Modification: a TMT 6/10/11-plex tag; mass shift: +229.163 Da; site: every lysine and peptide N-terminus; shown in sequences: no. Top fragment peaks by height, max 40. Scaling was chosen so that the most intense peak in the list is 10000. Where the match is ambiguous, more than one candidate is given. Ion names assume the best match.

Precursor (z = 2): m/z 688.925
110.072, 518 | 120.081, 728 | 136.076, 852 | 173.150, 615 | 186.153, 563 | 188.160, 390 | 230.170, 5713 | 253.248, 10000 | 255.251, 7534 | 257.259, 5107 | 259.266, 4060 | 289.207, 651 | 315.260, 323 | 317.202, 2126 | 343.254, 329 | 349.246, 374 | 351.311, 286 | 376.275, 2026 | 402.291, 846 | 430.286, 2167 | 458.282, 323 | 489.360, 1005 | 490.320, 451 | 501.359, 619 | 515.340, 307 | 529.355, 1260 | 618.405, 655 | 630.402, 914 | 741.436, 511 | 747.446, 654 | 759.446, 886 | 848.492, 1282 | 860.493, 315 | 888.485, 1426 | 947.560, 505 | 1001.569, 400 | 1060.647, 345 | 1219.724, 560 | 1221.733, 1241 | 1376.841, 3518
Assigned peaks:
376.275,y(1) +K
489.360,y(2) +L
618.405,y(3) +E
747.446,y(4) +E
848.492,y(5) +T
947.560,y(6) +V
1060.647,y(7) +L
317.202,b(1) +S
430.286,b(2) +L
529.355,b(3) +V
630.402,b(4) +T
759.446,b(5) +E
888.485,b(6) +E
1001.569,b(7) +L
741.436,b(5)-H2O
289.207,a(1)
402.291,a(2)
501.359,a(3)
860.493,a(6)
1376.841,precursor
230.170,intact tag
Shortlist:
* SLVTEELK - high
PTMs: only the fixed ones | Cleavages seen: 7 of 7 | Precursor neutral mass: 1375.835 Da

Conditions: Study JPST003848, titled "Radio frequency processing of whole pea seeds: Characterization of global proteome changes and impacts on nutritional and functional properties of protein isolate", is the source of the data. Sampled organism(s): Lathyrus oleraceus subsp. oleraceus. Enzymatic digestion was performed using trypsin. Spectrometer: Q Exactive.